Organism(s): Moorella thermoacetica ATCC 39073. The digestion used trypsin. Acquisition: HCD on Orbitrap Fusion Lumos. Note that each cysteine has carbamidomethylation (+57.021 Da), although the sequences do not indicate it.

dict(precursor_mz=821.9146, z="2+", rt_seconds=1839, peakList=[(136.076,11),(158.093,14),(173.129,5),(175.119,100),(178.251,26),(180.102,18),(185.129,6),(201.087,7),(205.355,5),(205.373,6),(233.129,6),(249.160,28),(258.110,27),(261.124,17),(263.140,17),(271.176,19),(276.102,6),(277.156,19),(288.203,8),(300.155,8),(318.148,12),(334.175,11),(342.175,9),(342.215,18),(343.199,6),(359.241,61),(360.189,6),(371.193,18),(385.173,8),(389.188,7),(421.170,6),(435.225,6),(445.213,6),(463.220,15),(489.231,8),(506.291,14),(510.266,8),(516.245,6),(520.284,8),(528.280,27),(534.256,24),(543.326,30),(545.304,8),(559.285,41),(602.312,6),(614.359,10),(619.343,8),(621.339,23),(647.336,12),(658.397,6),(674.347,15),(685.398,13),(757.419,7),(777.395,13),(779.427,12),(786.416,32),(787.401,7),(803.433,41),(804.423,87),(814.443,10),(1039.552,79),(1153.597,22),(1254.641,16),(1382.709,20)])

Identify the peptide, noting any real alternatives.
LM[Oxidation]GATNPQEAAPGTIR
Conf.: 99%

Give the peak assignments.
158.093 -> y1-NH3; 175.119 -> y1; 233.129 -> a2; 261.124 -> b2; 271.176 -> y2-NH3; 276.102 -> int(M[Oxidation]GA); 288.203 -> y2; 318.148 -> b3; 389.188 -> b4; 520.284 -> y10^2; 543.326 -> y5; 614.359 -> y6; 685.398 -> y7; 814.443 -> y8; 1039.552 -> y10; 1153.597 -> y11; 1254.641 -> y12; 1382.709 -> y14